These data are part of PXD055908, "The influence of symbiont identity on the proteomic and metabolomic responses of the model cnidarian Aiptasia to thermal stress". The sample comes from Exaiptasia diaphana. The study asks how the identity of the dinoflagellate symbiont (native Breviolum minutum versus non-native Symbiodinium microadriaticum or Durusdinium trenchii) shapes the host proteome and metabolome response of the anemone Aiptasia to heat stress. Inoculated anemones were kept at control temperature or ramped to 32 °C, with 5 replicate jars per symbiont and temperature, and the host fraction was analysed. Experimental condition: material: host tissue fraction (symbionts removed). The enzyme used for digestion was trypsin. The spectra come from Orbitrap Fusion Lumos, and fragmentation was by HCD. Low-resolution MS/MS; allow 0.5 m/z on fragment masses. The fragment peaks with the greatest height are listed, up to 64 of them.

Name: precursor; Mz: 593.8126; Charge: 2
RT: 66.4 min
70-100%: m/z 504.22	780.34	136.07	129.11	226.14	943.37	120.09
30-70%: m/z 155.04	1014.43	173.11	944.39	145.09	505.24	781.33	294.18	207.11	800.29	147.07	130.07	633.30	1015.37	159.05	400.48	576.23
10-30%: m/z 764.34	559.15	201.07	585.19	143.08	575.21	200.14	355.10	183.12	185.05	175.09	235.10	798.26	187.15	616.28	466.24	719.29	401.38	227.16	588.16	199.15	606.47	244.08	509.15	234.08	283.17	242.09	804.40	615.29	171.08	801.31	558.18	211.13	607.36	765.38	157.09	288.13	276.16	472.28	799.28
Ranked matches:
* ATAYFEPIFK - 99%
Modifications: none; Theoretical neutral mass: 1185.6070 Da; Matched intensity: 52%; Bonds covered: 8 of 9; Protein: Beta-glucuronidase (A0A913WSU2); Location: 466-475; Organism: Exaiptasia diaphana; Measured neutral mass: 1185.611 Da; Residues whose order the peaks leave open: P7-I8
Peak identities:
ion	m/z
immonium F	120.09
y1-H2O	129.11
immonium Y	136.07
a2	145.09
y1	147.07
b2-H2O	155.04
b2	173.11
b3-H2O	226.14
b3	244.08
y2-H2O	276.16
y2	294.18
y7^2	472.28
y4	504.22
y9^2	558.18
y5-H2O	615.29
y5-NH3	616.28
y5	633.30
y6	780.34
y6 M+1	781.33
y7	943.37
y7 M+1	944.39
y8	1014.43
y8 M+1	1015.37